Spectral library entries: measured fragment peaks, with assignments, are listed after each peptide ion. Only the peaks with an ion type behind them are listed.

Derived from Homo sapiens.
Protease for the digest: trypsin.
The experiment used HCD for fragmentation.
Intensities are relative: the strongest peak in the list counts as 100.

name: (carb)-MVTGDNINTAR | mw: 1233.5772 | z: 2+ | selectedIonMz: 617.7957
        m/z  intensidad  asignación
===================================
    147.059           5          a1
    158.093           2      y1-NH3
    175.119          10          y1
    201.123           7 internal VT
    246.127         100          a2
    246.156           3          y2
    258.145           2 internal VTG
    274.122          13          b2
    375.169           4          b3
    444.220           2      y4-NH3
    461.247           9          y4
    574.329           3          y5
    688.374          17          y6
    803.397           4          y7
    860.422          20          y8
    943.461           3      y9-H2O
    944.441           3      y9-NH3
    961.469          67          y9
   1060.539           9         y10
//
How sure: confident, 99%

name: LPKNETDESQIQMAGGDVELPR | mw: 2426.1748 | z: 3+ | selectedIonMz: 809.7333
        m/z  intensidad  asignación
===================================
    175.119          11          y1
    203.085           4 internal MA
    216.098          11 internal SQ
    242.150          11 internal QI
    245.077           6 internal DE
    255.144           4      y2-NH3
    272.171          19          y2
    385.257          15          y3
    514.299          10          y4
    571.767          19       b10^2
    577.781          13   y11-H2O^2
    613.365          25          y5
    692.340          16       b12^2
    785.421          21          y7
    798.398          10          b7
    842.436         100          y8
    913.472          74          y9
    927.442          12          b8
   1044.514          54         y10
   1142.539          22         b10
   1172.579          24         y11
   1255.613          11         b11
//
How sure: confident, 99%